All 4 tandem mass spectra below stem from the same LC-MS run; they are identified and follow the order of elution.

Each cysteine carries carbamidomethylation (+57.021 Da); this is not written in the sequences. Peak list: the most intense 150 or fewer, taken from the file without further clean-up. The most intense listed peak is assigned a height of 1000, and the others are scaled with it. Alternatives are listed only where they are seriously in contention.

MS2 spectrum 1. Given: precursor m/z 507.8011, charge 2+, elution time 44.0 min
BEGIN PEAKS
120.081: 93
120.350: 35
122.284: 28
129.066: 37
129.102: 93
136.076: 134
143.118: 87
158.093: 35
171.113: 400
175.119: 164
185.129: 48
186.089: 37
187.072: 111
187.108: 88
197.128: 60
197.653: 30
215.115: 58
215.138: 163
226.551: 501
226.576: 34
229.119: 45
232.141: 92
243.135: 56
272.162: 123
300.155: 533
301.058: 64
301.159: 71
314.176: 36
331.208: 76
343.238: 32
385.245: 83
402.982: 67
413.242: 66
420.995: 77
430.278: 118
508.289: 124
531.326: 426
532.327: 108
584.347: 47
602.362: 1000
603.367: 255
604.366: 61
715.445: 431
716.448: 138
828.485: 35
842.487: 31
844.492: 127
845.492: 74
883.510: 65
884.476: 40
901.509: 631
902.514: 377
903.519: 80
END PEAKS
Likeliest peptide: IGEIATVVGR (prob. 99%)
Chemical formula: C44H79N13O14
Calculated monoisotopic mass: 1013.5869 Da
Bonds covered: 9 of 9
From protein: 2,3-bisphosphoglycerate-independent phosphoglycerate mutase (FOMPIDRAFT_1024867, S8E343)
Interpreted peaks: 175.119: y1, 232.141: y2, 331.208: y3, 430.278: y4, 531.326: y5, 602.362: y6, 715.445: y7, 844.492: y8, 901.509: y9, 171.113: b2, 300.155: b3, 413.242: b4, 158.093: y1-17, 215.115: y2-17, 584.347: y6-18, 883.510: y9-18, 884.476: y9-17, 143.118: a2, 272.162: a3, 385.245: a4, 185.129: internal IA, 187.072: internal GE, 215.138: internal EI-28, 243.135: internal EI, 301.159: b3 isotope, 532.327: y5 isotope, 603.367: y6 isotope, 604.366: y6 2nd isotope, 716.448: y7 isotope, 845.492: y8 isotope, 902.514: y9 isotope, 903.519: y9 2nd isotope

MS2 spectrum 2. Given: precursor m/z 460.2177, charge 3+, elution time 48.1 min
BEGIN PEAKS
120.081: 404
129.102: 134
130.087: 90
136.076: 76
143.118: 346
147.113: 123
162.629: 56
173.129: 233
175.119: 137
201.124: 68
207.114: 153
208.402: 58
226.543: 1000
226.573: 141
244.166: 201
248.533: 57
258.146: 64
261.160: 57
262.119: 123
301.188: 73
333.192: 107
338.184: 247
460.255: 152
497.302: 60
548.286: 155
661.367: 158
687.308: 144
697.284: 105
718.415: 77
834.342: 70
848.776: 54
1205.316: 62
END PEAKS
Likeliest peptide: GLFNIHDEDYR (prob. 85%)
Chemical formula: C61H87N17O20
Calculated monoisotopic mass: 1377.6313 Da
Bonds covered: 4 of 10
Interpreted peaks: 175.119: y1, 338.184: y2, 697.284: y5, 834.342: y6, 143.118: a2, 120.081: immonium F, 136.076: immonium Y

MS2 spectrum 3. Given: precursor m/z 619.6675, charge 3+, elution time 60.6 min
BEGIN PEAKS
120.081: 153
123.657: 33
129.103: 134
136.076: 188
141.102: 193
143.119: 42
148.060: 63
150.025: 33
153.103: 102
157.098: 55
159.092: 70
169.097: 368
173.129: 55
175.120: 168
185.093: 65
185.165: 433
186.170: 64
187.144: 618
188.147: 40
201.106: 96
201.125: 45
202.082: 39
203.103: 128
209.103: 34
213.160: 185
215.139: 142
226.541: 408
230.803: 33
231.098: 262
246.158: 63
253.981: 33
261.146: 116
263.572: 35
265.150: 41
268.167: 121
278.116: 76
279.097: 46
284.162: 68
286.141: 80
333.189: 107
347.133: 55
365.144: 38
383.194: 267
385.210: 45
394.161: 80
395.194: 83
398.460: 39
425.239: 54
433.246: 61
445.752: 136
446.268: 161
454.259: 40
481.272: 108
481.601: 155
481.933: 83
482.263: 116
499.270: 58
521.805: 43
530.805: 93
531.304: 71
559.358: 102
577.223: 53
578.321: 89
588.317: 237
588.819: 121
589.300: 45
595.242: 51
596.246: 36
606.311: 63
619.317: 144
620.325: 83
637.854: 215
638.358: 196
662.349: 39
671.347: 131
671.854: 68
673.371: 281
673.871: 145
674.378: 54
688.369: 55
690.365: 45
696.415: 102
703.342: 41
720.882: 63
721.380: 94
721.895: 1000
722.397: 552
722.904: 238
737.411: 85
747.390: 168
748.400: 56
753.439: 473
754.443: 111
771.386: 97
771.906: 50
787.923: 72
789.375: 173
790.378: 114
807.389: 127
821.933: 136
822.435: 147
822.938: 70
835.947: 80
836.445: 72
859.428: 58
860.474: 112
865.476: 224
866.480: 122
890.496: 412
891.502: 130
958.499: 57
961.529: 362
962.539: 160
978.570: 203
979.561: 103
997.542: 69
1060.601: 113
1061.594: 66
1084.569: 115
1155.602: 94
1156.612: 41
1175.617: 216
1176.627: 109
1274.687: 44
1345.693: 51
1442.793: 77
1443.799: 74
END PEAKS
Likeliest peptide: TLTTVWASHLSDELKR (prob. 99%)
Chemical formula: C82H133N23O26
Calculated monoisotopic mass: 1855.9792 Da
Bonds covered: 9 of 15
Interpreted peaks: 175.120: y1, 747.390: y6, 860.474: y7, 997.542: y8, 499.270: y8^2+, 1084.569: y9, 1155.602: y10, 671.347: y11^2+, 720.882: y12^2+, 821.933: y14^2+, 215.139: b2, 662.349: y11-18^2+, 187.144: a2, 159.092: immonium W, 188.147: a2 isotope, 671.854: y11^2+ isotope, 721.380: y12^2+ isotope, 822.435: y14^2+ isotope, 822.938: y14^2+ 2nd isotope, 1156.612: y10 isotope

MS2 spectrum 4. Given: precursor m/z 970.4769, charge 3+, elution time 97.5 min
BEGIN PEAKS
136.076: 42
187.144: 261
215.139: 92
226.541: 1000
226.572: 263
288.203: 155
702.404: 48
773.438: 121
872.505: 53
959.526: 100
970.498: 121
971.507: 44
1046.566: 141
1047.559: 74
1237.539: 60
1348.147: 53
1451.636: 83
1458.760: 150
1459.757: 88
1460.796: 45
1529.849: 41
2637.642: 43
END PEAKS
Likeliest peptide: TLSFSENGYHMLAPDSLSSVAIWDLR (prob. 90%)
Chemical formula: C130H197N33O41S
Calculated monoisotopic mass: 2908.4065 Da
Bonds covered: 8 of 25
Interpreted peaks: 288.203: y2, 702.404: y5, 773.438: y6, 872.505: y7, 959.526: y8, 1046.566: y9, 1458.760: y13, 1348.147: y24^2+, 215.139: b2, 1451.636: b13, 187.144: a2, 136.076: immonium Y, 1459.757: y13 isotope

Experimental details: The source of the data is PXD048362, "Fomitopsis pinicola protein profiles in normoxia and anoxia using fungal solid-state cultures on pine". Organism(s): Fomitopsis pinicola. Proteins were digested with trypsin. Source instrument: Orbitrap Exploris 480.